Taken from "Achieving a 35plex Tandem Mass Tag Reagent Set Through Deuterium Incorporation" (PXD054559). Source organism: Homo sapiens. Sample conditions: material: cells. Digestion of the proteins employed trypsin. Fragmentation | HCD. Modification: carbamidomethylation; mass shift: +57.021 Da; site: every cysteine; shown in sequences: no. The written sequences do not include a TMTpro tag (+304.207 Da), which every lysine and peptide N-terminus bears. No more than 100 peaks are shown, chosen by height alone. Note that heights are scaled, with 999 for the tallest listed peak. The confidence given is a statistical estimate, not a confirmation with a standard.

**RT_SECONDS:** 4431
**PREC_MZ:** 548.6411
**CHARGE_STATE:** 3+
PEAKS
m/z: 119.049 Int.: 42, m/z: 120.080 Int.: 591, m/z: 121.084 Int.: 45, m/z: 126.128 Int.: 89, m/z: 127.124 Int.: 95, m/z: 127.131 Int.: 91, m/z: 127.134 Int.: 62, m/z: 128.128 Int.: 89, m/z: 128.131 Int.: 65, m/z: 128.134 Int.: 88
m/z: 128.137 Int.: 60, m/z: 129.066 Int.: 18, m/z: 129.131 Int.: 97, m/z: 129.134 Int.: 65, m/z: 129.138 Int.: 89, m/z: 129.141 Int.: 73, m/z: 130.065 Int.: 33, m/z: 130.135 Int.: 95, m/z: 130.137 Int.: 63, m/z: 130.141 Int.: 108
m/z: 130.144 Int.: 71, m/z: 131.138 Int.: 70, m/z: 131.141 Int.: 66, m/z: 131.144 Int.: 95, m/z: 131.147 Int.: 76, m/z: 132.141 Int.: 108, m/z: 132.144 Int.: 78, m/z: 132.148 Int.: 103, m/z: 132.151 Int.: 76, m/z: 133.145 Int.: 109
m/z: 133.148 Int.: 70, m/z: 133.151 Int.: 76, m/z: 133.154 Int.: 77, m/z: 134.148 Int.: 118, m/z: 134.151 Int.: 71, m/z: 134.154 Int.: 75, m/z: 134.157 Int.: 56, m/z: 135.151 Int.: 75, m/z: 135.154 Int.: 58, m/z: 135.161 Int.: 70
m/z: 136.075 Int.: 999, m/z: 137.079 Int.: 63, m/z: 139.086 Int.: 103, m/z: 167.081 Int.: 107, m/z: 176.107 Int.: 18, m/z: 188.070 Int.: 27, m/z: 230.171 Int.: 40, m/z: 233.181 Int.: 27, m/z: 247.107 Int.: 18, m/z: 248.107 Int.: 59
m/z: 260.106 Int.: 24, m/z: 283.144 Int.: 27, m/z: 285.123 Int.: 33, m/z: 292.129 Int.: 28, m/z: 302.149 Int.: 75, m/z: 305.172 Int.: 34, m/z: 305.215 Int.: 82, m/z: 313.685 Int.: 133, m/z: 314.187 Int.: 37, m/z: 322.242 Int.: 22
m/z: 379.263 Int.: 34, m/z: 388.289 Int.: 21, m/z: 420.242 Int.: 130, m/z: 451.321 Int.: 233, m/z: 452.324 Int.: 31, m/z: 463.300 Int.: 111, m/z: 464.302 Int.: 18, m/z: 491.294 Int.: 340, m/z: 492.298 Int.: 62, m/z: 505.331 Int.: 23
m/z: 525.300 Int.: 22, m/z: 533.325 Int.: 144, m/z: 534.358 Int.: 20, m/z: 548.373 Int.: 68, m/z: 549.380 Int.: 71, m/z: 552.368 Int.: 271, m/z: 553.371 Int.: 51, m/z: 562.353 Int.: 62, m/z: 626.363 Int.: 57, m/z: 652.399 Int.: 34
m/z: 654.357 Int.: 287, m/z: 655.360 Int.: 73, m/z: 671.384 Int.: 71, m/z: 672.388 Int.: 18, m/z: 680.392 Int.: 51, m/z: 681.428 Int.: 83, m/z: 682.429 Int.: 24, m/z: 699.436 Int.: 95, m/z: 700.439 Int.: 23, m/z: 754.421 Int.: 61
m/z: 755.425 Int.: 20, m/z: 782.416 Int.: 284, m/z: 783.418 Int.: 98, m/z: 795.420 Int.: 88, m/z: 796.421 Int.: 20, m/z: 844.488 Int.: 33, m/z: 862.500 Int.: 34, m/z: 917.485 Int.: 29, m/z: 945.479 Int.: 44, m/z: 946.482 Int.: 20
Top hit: WYQYFTK
Reliability: secure, 99%
Also possible: none in contention
Elemental formula: C69[13C]14H116N12[15N]4O18
Precursor error: +0.6 ppm
Share of listed intensity explained: 80%
Bond coverage: 6 of 6
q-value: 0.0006
Measured neutral mass: 1642.901 Da
Assignments: 120.080 imm. F, 121.084 imm. F isotope, 126.128 reporter ion, 127.124 reporter ion, 127.131 reporter ion, 127.134 reporter ion, 128.128 reporter ion, 128.131 reporter ion, 128.134 reporter ion, 128.137 reporter ion, 129.131 reporter ion, 129.134 reporter ion, 129.138 reporter ion, 129.141 reporter ion, 130.135 reporter ion, 130.137 reporter ion, 130.141 reporter ion, 130.144 reporter ion, 131.138 reporter ion, 131.141 reporter ion, 131.144 reporter ion, 131.147 reporter ion, 132.141 reporter ion, 132.144 reporter ion, 132.148 reporter ion, 132.151 reporter ion, 133.145 reporter ion, 133.148 reporter ion, 133.151 reporter ion, 133.154 reporter ion, 134.148 reporter ion, 134.151 reporter ion, 134.154 reporter ion, 134.157 reporter ion, 135.151 reporter ion, 135.154 reporter ion, 135.161 reporter ion, 136.075 imm. Y, 137.079 imm. Y isotope, 292.129 int YQ, 305.215 intact tag, 451.321 y1, 452.324 y1 isotope, 463.300 a1, 464.302 a1 isotope, 491.294 b1, 492.298 b1 isotope, 534.358 y2-H2O, 552.368 y2, 553.371 y2 isotope, 626.363 a2, 654.357 b2, 655.360 b2 isotope, 681.428 y3-H2O, 682.429 y3-H2O isotope, 699.436 y3, 700.439 y3 isotope, 754.421 a3, 755.425 a3 isotope, 782.416 b3, 783.418 b3 isotope, 844.488 y4-H2O, 862.500 y4, 917.485 a4, 945.479 b4, 946.482 b4 isotope